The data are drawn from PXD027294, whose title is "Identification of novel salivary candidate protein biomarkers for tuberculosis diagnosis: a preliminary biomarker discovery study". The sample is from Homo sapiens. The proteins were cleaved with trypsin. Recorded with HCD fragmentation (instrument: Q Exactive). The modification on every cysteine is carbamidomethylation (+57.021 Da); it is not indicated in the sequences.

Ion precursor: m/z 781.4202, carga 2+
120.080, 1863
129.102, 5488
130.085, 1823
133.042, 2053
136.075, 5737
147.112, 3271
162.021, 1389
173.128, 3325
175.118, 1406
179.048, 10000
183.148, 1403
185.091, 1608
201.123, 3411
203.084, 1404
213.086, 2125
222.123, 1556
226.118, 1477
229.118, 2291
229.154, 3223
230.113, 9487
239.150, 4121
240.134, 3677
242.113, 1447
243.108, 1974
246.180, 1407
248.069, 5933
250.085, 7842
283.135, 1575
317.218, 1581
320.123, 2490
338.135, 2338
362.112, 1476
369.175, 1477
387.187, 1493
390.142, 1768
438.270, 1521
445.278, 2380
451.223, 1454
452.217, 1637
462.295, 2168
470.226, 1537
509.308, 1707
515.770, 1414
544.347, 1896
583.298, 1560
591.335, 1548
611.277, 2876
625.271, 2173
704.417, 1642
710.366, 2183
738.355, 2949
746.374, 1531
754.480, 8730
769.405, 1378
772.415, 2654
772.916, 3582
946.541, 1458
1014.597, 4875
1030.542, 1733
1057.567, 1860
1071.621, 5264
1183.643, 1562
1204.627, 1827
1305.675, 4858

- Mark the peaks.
  147.112 → y1 +K
462.295 → y4 +TTL
591.335 → y5 +E
704.417 → y6 +L
946.541 → y8 +EL
1204.627 → y10 +EE
1305.675 → y11 +T
129.102 → y1-H2O
130.085 → y1-NH3
1057.567 → y9-H2O
239.150 → b2-H2O
240.134 → b2-NH3
470.226 → b4-NH3
772.415 → precursor-H2O++
772.916 → precursor-H2O++ isotope

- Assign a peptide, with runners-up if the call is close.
  QKTEEELLETTLK - 99%
Probably mixed in: SCNQGPYPLVQAVK [z=2] - y2 246.180, b2 248.069, y3 317.218, b3 362.112, y4 445.278, y5 544.347, y7 754.480, y9 1014.597, y10 1071.621